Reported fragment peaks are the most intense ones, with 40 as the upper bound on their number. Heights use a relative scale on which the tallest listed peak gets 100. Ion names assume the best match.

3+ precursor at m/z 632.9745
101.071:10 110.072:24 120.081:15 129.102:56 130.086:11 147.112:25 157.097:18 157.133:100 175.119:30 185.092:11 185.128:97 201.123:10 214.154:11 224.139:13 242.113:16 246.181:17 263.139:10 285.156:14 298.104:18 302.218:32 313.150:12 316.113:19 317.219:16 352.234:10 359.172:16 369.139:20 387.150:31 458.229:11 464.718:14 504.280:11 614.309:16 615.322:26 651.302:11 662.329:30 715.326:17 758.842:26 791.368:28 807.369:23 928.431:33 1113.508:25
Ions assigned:
- 101.071: imm Q
- 110.072: imm H
- 157.097: internal PS-CO
- 157.133: a2+
- 175.119: y1+
- 185.092: internal PS
- 185.128: b2+
- 242.113: internal PSG
- 313.150: internal PSGA
- 464.718: y7++
- 651.302: y11++
- 662.329: y5+
- 715.326: y13++
- 758.842: y14++
- 791.368: y6+
- 807.369: y15++
- 928.431: y7+
- 1113.508: y9+
Leading candidate: AIVPSGASTGQHEAC(+57.02)E(+14.02)LR - probable, 85%
PTMs: carbamidomethylation on C15 and methylation on E16 | Formula: C78H129N25O28S | Calculated monoisotopic mass: 1895.9160 Da | Precursor error: -7.5 ppm | From protein: Enolase (emp-7, Q7RV85) | Residues: 33-50 | Organism: Neurospora crassa | Order not shown by the fragments: A1-I2, G6-A7, S8-T9, G10-Q11, A14-L17

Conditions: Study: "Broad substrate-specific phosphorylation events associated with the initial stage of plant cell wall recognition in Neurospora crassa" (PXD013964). Material from Neurospora crassa was analysed. The sample: strain: FGSC 2489; genotype: wild type; medium: Vogel's salts, pre-grown on 2% sucrose; treatment: glucomannodextrins; dose: 2 mM; time: 2 minute. Protein cleavage by trypsin. Instrument of acquisition: Q Exactive.